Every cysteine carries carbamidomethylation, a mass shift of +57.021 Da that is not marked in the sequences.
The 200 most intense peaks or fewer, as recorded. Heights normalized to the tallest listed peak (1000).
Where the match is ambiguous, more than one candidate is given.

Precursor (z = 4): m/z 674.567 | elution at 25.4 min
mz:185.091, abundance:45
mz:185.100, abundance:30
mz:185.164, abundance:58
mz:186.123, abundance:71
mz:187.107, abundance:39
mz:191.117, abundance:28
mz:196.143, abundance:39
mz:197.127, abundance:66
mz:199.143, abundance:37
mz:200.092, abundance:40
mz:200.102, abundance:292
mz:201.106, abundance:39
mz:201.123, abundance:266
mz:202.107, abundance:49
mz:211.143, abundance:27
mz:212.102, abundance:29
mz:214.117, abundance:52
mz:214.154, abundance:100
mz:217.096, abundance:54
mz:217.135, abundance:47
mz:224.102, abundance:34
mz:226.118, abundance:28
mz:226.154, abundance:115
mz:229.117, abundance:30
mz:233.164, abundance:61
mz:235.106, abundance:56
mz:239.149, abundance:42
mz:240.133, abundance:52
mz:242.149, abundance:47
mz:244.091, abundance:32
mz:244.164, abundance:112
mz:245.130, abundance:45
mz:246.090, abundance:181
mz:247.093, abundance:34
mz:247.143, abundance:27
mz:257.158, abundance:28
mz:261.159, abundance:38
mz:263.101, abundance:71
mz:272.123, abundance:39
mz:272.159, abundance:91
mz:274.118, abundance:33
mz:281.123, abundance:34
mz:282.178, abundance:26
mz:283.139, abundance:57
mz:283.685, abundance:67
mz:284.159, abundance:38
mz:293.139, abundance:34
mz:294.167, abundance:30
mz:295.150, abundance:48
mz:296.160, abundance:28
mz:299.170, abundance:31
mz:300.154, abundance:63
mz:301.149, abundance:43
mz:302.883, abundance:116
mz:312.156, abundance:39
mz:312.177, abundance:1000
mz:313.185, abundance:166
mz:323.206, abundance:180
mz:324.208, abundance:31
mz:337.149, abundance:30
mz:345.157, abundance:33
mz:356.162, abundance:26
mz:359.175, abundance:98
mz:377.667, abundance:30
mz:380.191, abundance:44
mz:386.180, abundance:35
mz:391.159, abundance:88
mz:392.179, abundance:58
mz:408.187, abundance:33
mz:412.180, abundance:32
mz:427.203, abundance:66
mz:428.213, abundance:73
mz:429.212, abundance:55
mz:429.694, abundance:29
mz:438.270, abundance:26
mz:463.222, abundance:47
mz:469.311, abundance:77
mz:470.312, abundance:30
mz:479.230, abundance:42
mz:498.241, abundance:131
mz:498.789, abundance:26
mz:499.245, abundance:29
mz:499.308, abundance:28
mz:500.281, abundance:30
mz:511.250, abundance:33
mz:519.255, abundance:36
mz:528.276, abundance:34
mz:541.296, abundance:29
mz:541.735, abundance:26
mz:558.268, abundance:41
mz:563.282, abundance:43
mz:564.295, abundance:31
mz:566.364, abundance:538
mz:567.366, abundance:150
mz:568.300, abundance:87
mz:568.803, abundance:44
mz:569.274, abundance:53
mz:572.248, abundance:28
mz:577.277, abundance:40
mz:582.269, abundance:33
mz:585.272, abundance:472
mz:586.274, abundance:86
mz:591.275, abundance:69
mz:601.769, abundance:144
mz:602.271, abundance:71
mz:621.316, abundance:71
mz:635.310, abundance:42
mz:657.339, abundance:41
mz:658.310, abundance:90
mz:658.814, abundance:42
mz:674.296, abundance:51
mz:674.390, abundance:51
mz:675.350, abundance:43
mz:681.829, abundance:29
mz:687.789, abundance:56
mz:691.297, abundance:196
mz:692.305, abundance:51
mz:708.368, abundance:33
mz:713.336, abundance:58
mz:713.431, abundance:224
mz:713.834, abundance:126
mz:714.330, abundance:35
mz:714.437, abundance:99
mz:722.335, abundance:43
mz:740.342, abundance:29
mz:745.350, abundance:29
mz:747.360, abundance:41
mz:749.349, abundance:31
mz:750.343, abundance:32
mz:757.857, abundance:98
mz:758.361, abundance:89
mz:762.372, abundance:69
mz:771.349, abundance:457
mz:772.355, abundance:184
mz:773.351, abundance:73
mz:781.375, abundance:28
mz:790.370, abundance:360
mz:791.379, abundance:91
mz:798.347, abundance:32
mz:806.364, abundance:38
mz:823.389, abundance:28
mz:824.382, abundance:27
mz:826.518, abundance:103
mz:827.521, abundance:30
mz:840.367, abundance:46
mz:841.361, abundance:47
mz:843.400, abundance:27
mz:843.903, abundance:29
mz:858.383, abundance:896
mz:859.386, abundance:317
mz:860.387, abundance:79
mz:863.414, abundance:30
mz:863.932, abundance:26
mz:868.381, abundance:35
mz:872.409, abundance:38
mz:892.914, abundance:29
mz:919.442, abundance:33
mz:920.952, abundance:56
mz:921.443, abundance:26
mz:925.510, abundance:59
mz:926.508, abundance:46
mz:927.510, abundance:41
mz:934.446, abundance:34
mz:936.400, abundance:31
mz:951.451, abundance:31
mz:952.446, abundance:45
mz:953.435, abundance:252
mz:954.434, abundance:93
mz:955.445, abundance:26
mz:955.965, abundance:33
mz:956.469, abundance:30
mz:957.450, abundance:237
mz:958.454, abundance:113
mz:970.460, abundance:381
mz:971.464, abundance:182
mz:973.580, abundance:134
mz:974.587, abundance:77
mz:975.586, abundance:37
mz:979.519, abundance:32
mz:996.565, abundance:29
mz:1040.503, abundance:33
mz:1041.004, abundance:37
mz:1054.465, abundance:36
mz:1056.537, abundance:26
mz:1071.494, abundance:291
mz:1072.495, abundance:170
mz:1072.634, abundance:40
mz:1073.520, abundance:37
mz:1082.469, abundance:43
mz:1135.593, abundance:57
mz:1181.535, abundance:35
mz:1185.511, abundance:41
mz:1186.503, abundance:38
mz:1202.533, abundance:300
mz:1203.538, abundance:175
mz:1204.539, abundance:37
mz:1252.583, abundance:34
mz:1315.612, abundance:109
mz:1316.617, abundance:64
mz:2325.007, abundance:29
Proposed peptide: FDQKGDVYK[+100.0160]AQIMNVSWSADHR
Reliability: 0.90
Mods: succinylation on K9; Formula: C118H175N33O38S; Protein's organism: Mus musculus; Measured neutral mass: 2694.239 Da
Peak annotations:
y2	312.18
y3	427.20
y4	498.24
y5	585.27
y5^2	293.14
y6	771.35
y6^2	386.18
y7	858.38
y7^2	429.69
y8	957.45
y8^2	479.23
y9	1071.49
y10	1202.53
y10^2	601.77
y11	1315.61
y11^2	658.31
y12^2	722.34
y13^2	757.86
b2	263.10
b3	391.16
b4	519.26
b6	691.30
b7	790.37
b8	953.44
b9	1181.54
b9^2	591.28
b10	1252.58
b12^2	747.36
b15^2	919.44
y2-H2O	294.17
y2-NH3	295.15
y6-NH3^2	377.67
y7-H2O	840.37
y7-NH3	841.36
y9-NH3	1054.47
y10-NH3	1185.51
y12-H2O^2	713.34
y12-NH3^2	713.83
y13-NH3^2	749.35
b5-H2O	558.27
b6-H2O^2	337.15
b8-NH3	936.40
b9-H2O^2	582.27
a2	235.11
a7	762.37
int KG	186.12
int VS	187.11
int AQ	200.10
int NV	214.12
int QI-CO	214.15
int IM-CO	217.14
int QI	242.15
int DQ	244.09
int IM	245.13
int MN	246.09
int QK	257.16
int GDV	272.12
int K[+100.0160]A-CO	272.16
int SW	274.12
int K[+100.0160]A	300.15
int KGD	301.15
int AQI	313.19
int MNV	345.16
int IMN	359.18
int YK[+100.0160]	392.18
int K[+100.0160]AQ	428.21
int K[+100.0160]AQI	541.30
int AQ M+1	201.11
int MN M+1	247.09
y4 M+1	499.25
y5 M+1	586.27
y10^2 M+1	602.27
y11^2 M+1	658.81
b6 M+1	692.31
y12-NH3^2 M+1	714.33
y13^2 M+1	758.36
y6 M+1	772.36
b7 M+1	791.38
y7 M+1	859.39
y7 M+2	860.39
b8 M+1	954.43
b8 M+2	955.45
y8 M+1	958.45
y9 M+1	1072.50
y10 M+1	1203.54
y10 M+2	1204.54
y11 M+1	1316.62

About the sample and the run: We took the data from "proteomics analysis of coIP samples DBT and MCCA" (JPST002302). The sample was taken from Mus musculus. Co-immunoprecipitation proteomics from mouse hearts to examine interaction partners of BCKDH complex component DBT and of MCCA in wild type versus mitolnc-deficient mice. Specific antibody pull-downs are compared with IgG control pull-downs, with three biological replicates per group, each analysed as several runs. Conditions of this sample: genotype: wild type; treatment: anti-DBT antibody pull-down. The proteins were cleaved with trypsin. Instrument = Q Exactive; fragmentation = HCD.